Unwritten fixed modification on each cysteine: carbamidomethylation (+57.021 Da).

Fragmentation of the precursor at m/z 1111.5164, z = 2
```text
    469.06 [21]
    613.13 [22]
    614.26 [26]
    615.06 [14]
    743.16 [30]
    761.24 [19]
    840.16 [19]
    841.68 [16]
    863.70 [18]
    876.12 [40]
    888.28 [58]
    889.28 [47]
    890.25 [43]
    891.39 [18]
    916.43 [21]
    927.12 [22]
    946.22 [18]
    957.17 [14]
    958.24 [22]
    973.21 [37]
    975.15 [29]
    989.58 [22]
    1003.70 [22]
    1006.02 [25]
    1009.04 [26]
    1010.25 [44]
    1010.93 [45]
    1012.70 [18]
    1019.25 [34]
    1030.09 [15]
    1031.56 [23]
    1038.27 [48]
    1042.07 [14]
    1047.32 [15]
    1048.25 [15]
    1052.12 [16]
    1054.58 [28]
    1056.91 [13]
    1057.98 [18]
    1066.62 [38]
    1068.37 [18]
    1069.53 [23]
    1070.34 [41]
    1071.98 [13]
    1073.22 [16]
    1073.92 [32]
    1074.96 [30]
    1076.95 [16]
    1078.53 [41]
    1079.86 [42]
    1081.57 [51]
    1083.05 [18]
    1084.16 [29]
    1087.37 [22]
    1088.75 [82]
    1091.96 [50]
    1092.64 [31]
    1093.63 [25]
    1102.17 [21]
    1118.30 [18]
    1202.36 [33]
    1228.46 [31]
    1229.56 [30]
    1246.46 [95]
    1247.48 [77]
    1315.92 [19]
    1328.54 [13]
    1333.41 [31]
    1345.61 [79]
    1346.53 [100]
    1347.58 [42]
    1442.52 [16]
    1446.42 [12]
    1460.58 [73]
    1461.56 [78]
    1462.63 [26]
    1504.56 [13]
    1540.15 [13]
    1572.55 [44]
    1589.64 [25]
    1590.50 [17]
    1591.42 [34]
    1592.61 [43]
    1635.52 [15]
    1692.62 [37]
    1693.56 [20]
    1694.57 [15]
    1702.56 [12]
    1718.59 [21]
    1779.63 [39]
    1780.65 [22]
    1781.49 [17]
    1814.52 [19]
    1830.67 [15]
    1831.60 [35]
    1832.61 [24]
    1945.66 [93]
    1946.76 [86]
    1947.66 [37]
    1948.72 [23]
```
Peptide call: LAQESTMDVENDKQQLDEK with an M+1 precursor (prob. 90%)
Chemical formula: C90H149N25O38S; Monoisotopic mass: 2220.0216 Da; Explained intensity: 39%; Measured neutral mass: 2221.018 Da (M+1 peak)
Interpreted peaks: 613.13 -> b6-NH3+, 614.26 -> y5-H2O+, 743.16 -> b7-H2O+, 761.24 -> b7+, 876.12 -> b8+, 888.28 -> y7+, 957.17 -> b9-H2O+, 958.24 -> b9-NH3+, 975.15 -> b9+, 1054.58 -> y18++, 1087.37 -> b10-NH3+, 1102.17 -> p-H2O++, 1246.46 -> y10+, 1247.48 -> y10+ iso1, 1328.54 -> y11-NH3+, 1333.41 -> b12+, 1345.61 -> y11+, 1442.52 -> y12-H2O+, 1460.58 -> y12+, 1461.56 -> b13+, 1462.63 -> b13+ iso1, 1589.64 -> b14+, 1590.50 -> b14+ iso1, 1591.42 -> y13+, 1692.62 -> y14+, 1693.56 -> y14+ iso1, 1779.63 -> y15+, 1780.65 -> y15+ iso1, 1830.67 -> b16+, 1945.66 -> b17+, 1946.76 -> b17+ iso1

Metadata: Protease used: trypsin. Fragmentation = CID. Fragment m/z values are accurate only to about 0.5.